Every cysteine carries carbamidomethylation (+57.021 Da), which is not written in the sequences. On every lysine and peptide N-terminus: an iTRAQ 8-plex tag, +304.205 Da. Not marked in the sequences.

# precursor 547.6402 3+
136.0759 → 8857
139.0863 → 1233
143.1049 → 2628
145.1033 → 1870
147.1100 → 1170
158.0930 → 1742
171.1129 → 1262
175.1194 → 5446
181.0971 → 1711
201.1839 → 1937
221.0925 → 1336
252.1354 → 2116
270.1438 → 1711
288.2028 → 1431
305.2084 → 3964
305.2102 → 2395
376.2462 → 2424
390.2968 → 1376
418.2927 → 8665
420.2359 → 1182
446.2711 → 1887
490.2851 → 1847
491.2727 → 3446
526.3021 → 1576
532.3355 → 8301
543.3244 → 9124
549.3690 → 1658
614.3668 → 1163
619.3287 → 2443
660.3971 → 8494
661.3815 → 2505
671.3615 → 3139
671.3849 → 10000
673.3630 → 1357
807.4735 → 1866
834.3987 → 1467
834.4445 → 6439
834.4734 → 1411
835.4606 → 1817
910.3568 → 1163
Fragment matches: y7 = 671.3849, y5 = 543.3244, imm(Y) = 136.0759, b1 = 418.2927, b3 = 660.3971, b2 = 532.3355, y8 = 834.4445, y1 = 175.1194, intact tag = 305.2102, int(APT-H2O) = 252.1354, y4 = 446.2711, b4 = 807.4735, y1-NH3 = 158.0930, int(APT) = 270.1438, y5-NH3 = 526.3021, a1 = 390.2968, int(YG) = 221.0925, int(AV) = 171.1129, y6 = 614.3668
Putative peptide: INQFYGAPTAVR (confidence 0.99)
Elemental formula: C68[13C]7H117N20[15N]O20; Mass error: -0.1 ppm; Intensity explained: 67%; Bond coverage: 9 of 11; Protein: Acetyl-coenzyme A synthetase (ACSS1, A0ABI7VY41); Position in protein: 444-455; Taxon: Felis catus; Neutral mass: 1639.899 Da; Stretches of unproven order: T9-V11

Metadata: The sample is from Felis catus. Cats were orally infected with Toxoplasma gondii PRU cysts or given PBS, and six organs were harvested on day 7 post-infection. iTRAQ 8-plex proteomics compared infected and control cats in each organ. Experimental condition: time: 7 days post-infection. Proteolytic enzyme: trypsin. What were the spectra measured on? TripleTOF 5600.